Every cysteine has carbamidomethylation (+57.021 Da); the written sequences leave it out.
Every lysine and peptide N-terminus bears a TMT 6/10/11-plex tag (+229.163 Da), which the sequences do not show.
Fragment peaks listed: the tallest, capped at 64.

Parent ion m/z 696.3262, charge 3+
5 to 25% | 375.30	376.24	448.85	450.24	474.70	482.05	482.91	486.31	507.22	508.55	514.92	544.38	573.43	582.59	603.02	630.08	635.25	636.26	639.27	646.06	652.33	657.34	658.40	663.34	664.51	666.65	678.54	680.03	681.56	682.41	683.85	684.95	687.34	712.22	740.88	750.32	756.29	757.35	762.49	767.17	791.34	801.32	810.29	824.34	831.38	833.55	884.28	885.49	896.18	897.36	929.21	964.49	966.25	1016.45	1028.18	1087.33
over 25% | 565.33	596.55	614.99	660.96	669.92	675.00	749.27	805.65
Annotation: 565.33 y(5), 749.27 y(7) +PS, 448.85 y(8)++ +M(ox), 639.27 b(3) +YFV, 824.34 b(5) +QG, 669.92 b(9)++, 660.96 y(12)++ or b(9)-H2O++
Proposed sequence: YFVQGM(ox)GYM(ox)PSASMTR, firm
Elemental formula: C88[13C]4H140N21[15N]O27S3
Share of listed intensity explained: 26%
From protein: Protein NDRG1 (NDRG1, Q92597)
Protein's organism: Homo sapiens
Precursor neutral mass: 2085.957 Da

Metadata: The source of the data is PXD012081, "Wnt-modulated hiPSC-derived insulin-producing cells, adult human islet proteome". The sample material stems from Homo sapiens. Conditions of this sample: run type: fraction series; material: hiPSC-derived pancreatic endocrine cells and adult pancreatic islets (mixed in TMT pool); extract: basic pH reversed-phase peptide fraction. The peptides result from digestion with trypsin. Fragmentation: CID; instrument: Orbitrap Fusion. MS2 resolution: low (0.5 m/z tolerance).